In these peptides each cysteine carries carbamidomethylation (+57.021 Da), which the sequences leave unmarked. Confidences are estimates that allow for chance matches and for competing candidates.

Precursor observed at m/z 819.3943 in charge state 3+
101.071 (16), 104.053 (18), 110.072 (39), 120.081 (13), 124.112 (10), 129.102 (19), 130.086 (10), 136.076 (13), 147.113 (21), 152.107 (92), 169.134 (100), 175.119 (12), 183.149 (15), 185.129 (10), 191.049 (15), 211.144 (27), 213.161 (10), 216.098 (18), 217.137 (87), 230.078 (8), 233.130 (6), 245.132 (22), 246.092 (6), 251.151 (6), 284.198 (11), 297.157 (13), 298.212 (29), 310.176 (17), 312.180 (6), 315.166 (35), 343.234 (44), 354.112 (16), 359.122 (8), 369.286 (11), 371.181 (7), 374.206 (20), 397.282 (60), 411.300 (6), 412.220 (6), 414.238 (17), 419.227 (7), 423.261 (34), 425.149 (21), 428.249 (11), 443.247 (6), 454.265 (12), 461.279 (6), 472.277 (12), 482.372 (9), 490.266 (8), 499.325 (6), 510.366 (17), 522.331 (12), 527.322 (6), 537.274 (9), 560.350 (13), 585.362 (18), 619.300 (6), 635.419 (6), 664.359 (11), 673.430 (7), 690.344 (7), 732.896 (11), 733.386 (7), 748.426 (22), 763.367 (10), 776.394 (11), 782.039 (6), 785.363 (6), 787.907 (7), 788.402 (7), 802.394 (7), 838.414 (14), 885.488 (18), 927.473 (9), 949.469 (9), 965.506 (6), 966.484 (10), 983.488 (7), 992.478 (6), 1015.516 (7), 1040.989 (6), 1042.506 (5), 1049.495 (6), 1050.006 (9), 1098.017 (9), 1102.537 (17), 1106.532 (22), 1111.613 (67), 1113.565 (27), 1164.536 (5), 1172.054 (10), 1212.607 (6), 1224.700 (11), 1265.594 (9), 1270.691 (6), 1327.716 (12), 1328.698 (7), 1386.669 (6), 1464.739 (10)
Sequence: IMNDENFQHGGTNIHYLEK[Crotonyl]K (confidence 99%)
Modified residues: crotonylation on K19 | Chemical formula: C108H162N30O34S | Theoretical neutral mass: 2455.1590 Da | Precursor mass error: +0.8 ppm | Share of listed intensity explained: 35% | Backbone bonds with an ion: 13 of 19 | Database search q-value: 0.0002 | Taxon: Escherichia coli | Residues whose order the peaks leave open: D4-E5, N6-Q8, G11-I14
Matched peaks: 147.113 -> y1 | 343.234 -> y2 | 472.277 -> y3 | 585.362 -> y4 | 748.426 -> y5 | 885.488 -> y6 | 443.247 -> y6^2 | 1270.691 -> y10 | 1327.716 -> y11 | 664.359 -> y11^2 | 1464.739 -> y12 | 732.896 -> y12^2 | 927.473 -> y15^2 | 1049.495 -> y17^2 | 1106.532 -> y18^2 | 1172.054 -> y19^2 | 245.132 -> b2 | 129.102 -> y1-H2O | 130.086 -> y1-NH3 | 454.265 -> y3-H2O | 787.907 -> y13-H2O^2 | 788.402 -> y13-NH3^2 | 983.488 -> y16-NH3^2 | 1040.989 -> y17-NH3^2 | 1098.017 -> y18-NH3^2 | 217.137 -> a2 | 216.098 -> internal GGT | 359.122 -> internal NDE | 101.071 -> imm. Q | 104.053 -> imm. M | 110.072 -> imm. H | 120.081 -> imm. F | 136.076 -> imm. Y

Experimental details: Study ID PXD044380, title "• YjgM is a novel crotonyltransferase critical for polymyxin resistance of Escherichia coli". Sample origin: Escherichia coli. The sample: material: whole-cell protein; genotype: wild type; extract: crotonyl-lysine peptide enrichment. The proteins had been digested by trypsin. Acquired on Q Exactive with HCD.